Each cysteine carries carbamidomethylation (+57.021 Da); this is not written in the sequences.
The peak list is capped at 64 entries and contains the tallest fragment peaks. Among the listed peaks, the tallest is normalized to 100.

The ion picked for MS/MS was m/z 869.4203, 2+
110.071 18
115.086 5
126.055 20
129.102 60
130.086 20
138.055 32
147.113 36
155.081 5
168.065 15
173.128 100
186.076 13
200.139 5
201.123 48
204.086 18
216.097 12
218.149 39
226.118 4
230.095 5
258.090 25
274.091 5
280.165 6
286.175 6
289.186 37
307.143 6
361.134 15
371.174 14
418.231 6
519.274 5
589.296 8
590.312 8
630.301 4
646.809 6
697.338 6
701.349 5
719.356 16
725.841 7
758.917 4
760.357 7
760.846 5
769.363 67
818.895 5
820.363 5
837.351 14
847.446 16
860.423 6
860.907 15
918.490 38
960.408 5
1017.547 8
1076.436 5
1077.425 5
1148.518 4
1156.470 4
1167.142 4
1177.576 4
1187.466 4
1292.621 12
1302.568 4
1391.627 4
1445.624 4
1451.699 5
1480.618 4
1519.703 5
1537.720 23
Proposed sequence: TVSGTDCVAKEATEAAK - 99%
Modifications: only the fixed ones; Chemical formula: C70H120N20O29S; Monoisotopic mass: 1736.8251 Da; Precursor error: +0.6 ppm; Bond coverage: 16 of 16; From protein: Alpha-2-HS-glycoprotein (AHSG, P02765); Location: 202-218; Residues the ladder does not order: none
What each peak is: [(129.102, "y1-H2O"), (130.086, "y1-NH3"), (147.113, "y1"), (173.128, "a2"), (200.139, "y2-H2O"), (201.123, "b2"), (218.149, "y2"), (289.186, "y3"), (361.134, "internal SGTD"), (418.231, "y4"), (519.274, "y5"), (589.296, "y11++"), (590.312, "y6"), (646.809, "y12++"), (697.338, "y13++"), (701.349, "y7-H2O"), (719.356, "y7"), (725.841, "y14++"), (760.357, "y15-H2O++"), (760.846, "b15++"), (769.363, "y15++"), (818.895, "y16++"), (820.363, "b8"), (847.446, "y8"), (860.423, "parent-H2O++"), (860.907, "parent-NH3++"), (918.490, "y9"), (1017.547, "y10"), (1148.518, "b11"), (1177.576, "y11"), (1292.621, "y12"), (1519.703, "y15-H2O"), (1537.720, "y15")]

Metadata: Sampled organism(s): Homo sapiens. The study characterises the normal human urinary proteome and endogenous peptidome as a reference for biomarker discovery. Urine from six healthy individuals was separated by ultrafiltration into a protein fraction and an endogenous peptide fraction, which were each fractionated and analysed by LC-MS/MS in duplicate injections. Sample conditions: material: urine; clinical group: healthy; extract: protein fraction (ultrafiltration retentate, digested); fraction: fraction 6; method: LC-MS/MS, Q Exactive. Fragmentation mode: HCD.